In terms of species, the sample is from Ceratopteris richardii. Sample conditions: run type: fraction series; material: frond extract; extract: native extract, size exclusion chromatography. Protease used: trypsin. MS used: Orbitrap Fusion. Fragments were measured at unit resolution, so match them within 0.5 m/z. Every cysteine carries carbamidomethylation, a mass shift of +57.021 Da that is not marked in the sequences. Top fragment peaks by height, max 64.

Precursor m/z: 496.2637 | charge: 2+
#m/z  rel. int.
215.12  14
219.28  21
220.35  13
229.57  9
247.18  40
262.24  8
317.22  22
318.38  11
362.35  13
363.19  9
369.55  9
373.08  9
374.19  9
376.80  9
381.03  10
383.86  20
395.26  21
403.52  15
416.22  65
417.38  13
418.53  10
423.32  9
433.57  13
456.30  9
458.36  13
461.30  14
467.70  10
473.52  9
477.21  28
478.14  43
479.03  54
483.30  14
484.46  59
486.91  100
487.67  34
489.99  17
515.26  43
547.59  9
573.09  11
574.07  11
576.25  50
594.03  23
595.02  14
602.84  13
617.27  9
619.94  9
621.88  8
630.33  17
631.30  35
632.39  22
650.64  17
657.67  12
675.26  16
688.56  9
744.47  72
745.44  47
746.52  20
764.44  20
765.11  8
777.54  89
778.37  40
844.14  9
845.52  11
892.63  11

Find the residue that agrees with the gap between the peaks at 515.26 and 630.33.
With a residue mass of 115.03, aspartate (D) matches the gap of 115.07.

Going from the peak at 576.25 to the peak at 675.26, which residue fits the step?
The residue mass of valine (V) is 99.07, which matches the gap of 99.01.

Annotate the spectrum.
{"y3 +AAR": 317.22, "y4 +V": 416.22, "y5 +V": 515.26, "y6 +D": 630.33, "y7 +F": 777.54, "b2 +VD": 215.12, "b4 +FD": 477.21, "b5 +V": 576.25, "b6 +V": 675.26, "prec-H2O++": 486.91, "y4 isotope": 417.38, "y7 isotope": 778.37}

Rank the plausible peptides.
  VDFDVVAAR: near certain

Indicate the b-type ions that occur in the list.
b2, b4, b5 and b6.